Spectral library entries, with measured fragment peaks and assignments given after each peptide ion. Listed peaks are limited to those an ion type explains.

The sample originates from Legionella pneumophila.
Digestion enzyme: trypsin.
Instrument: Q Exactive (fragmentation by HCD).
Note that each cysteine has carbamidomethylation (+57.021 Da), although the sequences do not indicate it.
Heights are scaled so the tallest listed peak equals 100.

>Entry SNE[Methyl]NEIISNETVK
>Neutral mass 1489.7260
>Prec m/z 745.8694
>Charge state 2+
MZ | Intensity | Annotation
129.102 | 12 | y1-H2O+
130.087 | 8 | y1-NH3+
147.113 | 18 | y1+
185.056 | 10 | b2-NH3+
202.082 | 68 | b2+
216.098 | 36 | internal NE-CO
226.082 | 9 | internal NE-H2O
230.113 | 5 | internal NE[Methyl]-CO
240.098 | 4 | internal NE[Methyl]-H2O
244.093 | 18 | internal NE
246.181 | 4 | y2+
258.109 | 13 | internal NE[Methyl]
315.167 | 4 | internal ISN
328.114 | 15 | b3-NH3+
339.167 | 4 | internal NEI-H2O
345.140 | 17 | b3+
347.229 | 12 | y3+
357.176 | 19 | internal NEI
369.140 | 8 | internal E[Methyl]NE-H2O
387.151 | 9 | internal E[Methyl]NE
442.157 | 8 | b4-NH3+
476.272 | 4 | y4+
571.200 | 19 | b5-NH3+
588.226 | 20 | b5+
590.315 | 11 | y5+
677.347 | 76 | y6+
684.284 | 13 | b6-NH3+
772.420 | 4 | y7-H2O+
790.431 | 100 | y7+
903.515 | 54 | y8+
1014.548 | 5 | y9-H2O+
1032.558 | 25 | y9+
1146.601 | 40 | y10+
1289.663 | 4 | y11+
Confidence: 90%

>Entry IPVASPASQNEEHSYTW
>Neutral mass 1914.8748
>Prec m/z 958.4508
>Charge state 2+
MZ | Intensity | Annotation
110.072 | 24 | imm. H
169.097 | 5 | internal PA
169.134 | 45 | internal PV-CO
183.149 | 38 | a2+
197.129 | 47 | internal PV
205.097 | 13 | y1+
211.144 | 93 | b2+
256.129 | 6 | internal ASP
268.165 | 92 | internal PVA
306.145 | 34 | y2+
310.212 | 50 | b3+
353.254 | 27 | a4+
355.197 | 42 | internal PVAS
381.249 | 54 | b4+
440.287 | 25 | a5+
450.271 | 30 | b5-H2O+
468.282 | 51 | b5+
693.301 | 25 | y5+
715.342 | 5 | b14-H2O++
724.344 | 15 | b14++
847.395 | 8 | b16-H2O++
949.940 | 6 | prec-NH3++
1065.430 | 14 | y8+
1223.590 | 6 | b12+
1280.519 | 17 | y10+
1360.649 | 5 | b13+
1430.602 | 8 | y12-H2O+
1448.606 | 100 | y12+
1535.644 | 35 | y13+
1606.678 | 36 | y14+
1705.751 | 7 | y15+
Confidence: 99%

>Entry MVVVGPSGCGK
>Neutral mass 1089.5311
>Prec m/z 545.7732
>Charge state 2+
MZ | Intensity | Annotation
104.053 | 14 | imm. M
129.102 | 85 | y1-H2O+
130.086 | 17 | y1-NH3+
147.113 | 34 | y1+
203.121 | 95 | a2+
231.116 | 94 | b2+
330.185 | 34 | b3+
605.271 | 36 | y6+
662.293 | 100 | y7+
761.362 | 56 | y8+
860.430 | 40 | y9+
Confidence: 99%

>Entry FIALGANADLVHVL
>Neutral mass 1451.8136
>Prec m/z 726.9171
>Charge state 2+
MZ | Intensity | Annotation
110.072 | 13 | imm. H
120.081 | 51 | imm. F
157.134 | 19 | internal IA-CO
171.113 | 4 | internal LG
185.129 | 16 | internal IA
186.088 | 3 | internal AN
201.124 | 5 | internal DL-CO
209.140 | 5 | internal VH-CO
229.118 | 3 | internal DL
231.170 | 3 | y2+
233.165 | 100 | a2+
237.135 | 21 | internal VH
242.150 | 10 | internal ALG
261.160 | 80 | b2+
313.187 | 4 | internal ALGA
332.197 | 66 | b3+
336.203 | 4 | internal VHV
350.219 | 4 | y3-H2O+
368.229 | 40 | y3+
467.298 | 7 | y4+
580.383 | 5 | y5+
695.409 | 8 | y6+
766.448 | 6 | y7+
880.489 | 10 | y8+
951.527 | 5 | y9+
990.538 | 7 | y10-H2O+
1008.548 | 29 | y10+
1121.631 | 11 | y11+
1192.669 | 17 | y12+
Confidence: 99%

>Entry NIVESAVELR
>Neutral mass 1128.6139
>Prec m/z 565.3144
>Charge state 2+
MZ | Intensity | Annotation
158.092 | 1 | y1-NH3+
175.119 | 6 | y1+
185.165 | 2 | internal IV-CO
200.140 | 100 | a2+
201.123 | 7 | internal VE-CO
213.160 | 1 | internal IV
228.134 | 39 | b2+
229.118 | 8 | internal VE
288.203 | 11 | y2+
294.181 | 2 | y5++
309.192 | 1 | b3-H2O+
310.176 | 2 | b3-NH3+
327.203 | 10 | b3+
387.187 | 2 | internal VESA
417.246 | 4 | y3+
456.246 | 1 | b4+
516.314 | 6 | y4+
587.352 | 6 | y5+
674.384 | 25 | y6+
785.416 | 5 | y7-H2O+
803.426 | 45 | y7+
884.485 | 2 | y8-H2O+
902.495 | 79 | y8+
Confidence: 99%

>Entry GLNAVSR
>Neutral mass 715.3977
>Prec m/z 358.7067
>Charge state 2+
MZ | Intensity | Annotation
143.118 | 100 | a2+
158.093 | 10 | y1-NH3+
171.113 | 20 | b2+
175.119 | 24 | y1+
186.088 | 5 | internal NA
240.134 | 4 | internal AVS-H2O
245.124 | 5 | y2-NH3+
258.145 | 3 | internal AVS
262.151 | 18 | y2+
285.155 | 8 | b3+
361.219 | 23 | y3+
432.257 | 28 | y4+
528.289 | 3 | y5-H2O+
529.273 | 20 | y5-NH3+
546.300 | 77 | y5+
Confidence: 98%